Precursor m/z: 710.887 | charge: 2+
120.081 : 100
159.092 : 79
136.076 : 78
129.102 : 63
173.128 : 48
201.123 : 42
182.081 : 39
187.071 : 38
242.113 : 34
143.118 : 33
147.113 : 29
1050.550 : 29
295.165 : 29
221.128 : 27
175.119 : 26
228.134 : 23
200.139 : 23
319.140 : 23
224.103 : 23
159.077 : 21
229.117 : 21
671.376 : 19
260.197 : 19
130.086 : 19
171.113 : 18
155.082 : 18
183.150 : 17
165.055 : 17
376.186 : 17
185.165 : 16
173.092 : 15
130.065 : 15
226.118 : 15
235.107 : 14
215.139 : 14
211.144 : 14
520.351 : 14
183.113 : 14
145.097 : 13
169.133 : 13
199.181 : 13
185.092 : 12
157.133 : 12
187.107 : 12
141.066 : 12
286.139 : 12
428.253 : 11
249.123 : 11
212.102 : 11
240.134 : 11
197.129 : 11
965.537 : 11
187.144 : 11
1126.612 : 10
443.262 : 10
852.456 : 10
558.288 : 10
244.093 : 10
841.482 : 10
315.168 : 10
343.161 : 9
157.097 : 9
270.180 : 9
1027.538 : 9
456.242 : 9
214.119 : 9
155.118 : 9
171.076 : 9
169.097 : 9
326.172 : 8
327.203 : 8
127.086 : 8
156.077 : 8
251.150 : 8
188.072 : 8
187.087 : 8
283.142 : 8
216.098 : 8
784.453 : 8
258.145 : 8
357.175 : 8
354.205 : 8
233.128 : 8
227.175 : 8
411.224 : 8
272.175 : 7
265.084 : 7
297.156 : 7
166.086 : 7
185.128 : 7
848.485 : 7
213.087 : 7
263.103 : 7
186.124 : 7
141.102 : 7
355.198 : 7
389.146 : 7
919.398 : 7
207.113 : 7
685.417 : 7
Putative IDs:
1) GEVGLLDKTGGVLY (90%)
PTMs: none; Elemental formula: C64H105N15O21; Matched intensity: 18%; Bonds covered: 8 of 13; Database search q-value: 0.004; Measured neutral mass: 1419.759 Da; Specificity: one end was not made by the enzyme
What each peak is: 136.076 Imm-Y, 159.077 a2, 182.081 y1, 187.071 b2, 258.145 a3, 286.139 b3, 295.165 y2, 315.168 a4, 343.161 b4, 428.253 a5, 456.242 b5, 852.456 y8, 965.537 y9, 1027.538 b11, 1126.612 b12

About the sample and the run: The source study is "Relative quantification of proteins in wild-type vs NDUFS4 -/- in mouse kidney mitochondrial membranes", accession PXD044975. Derived from Mus musculus. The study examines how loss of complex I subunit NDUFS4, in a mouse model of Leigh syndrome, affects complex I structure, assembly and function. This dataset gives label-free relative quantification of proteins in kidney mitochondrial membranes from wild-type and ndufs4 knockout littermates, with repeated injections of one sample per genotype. Conditions of this sample: material: kidney mitochondrial membranes; genotype: Ndufs4 knockout (-/-); health: Leigh syndrome model; time: age 4-5 weeks. Digest: trypsin. Acquisition: HCD on Q Exactive HF.